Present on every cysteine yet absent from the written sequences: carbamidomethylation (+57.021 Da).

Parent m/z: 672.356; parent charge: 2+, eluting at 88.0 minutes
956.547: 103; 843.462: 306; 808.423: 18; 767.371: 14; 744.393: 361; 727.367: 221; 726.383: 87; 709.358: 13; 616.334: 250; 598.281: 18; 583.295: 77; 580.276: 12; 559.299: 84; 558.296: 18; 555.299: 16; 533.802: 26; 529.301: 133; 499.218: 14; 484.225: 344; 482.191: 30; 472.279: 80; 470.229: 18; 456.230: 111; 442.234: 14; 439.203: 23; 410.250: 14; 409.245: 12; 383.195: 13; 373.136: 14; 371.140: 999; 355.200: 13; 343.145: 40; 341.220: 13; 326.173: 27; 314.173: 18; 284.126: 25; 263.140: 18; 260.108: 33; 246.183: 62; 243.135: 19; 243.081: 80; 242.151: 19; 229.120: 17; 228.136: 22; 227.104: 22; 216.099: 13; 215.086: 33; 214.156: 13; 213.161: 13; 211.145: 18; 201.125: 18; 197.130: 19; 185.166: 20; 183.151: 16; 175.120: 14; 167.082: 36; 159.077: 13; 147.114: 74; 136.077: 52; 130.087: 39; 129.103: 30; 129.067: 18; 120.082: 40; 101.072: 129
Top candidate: QMQLVQSGPEVK
Match probability: 99%
Mods: none | Formula: C57H98N16O19S | Observed mass: 1342.697 Da | Residues whose order the peaks leave open: Q1-M2, P9-E10
Fragment assignments: 147.11 (y1) | 246.18 (y2) | 472.28 (y4) | 529.30 (y5) | 616.33 (y6) | 744.39 (y7) | 843.46 (y8) | 956.55 (y9) | 260.11 (b2) | 129.10 (y1-H2O) | 130.09 (y1-NH3) | 726.38 (y7-H2O) | 727.37 (y7-NH3) | 533.80 (y10-H2O(2+)) | 243.08 (b2-NH3) | 371.14 (b3-NH3) | 484.23 (b4-NH3) | 583.30 (b5-NH3) | 101.07 (a1) | 185.17 (internal-LV-CO) | 201.13 (internal-EV-CO) | 213.16 (internal-LV) | 214.16 (internal-QL-CO) | 216.10 (internal-QS) | 227.10 (internal-PE) | 228.14 (internal-VQ) | 229.12 (internal-EV) | 242.15 (internal-QL) | 284.13 (internal-GPE) | 326.17 (internal-PEV) | 341.22 (internal-QLV) | 383.20 (internal-GPEV)

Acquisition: Source species: Homo sapiens. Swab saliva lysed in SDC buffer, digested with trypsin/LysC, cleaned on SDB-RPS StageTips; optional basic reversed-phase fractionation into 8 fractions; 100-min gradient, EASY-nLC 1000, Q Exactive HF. The sample: material: saliva; clinical group: healthy; fraction: 3. Fragmentation: HCD.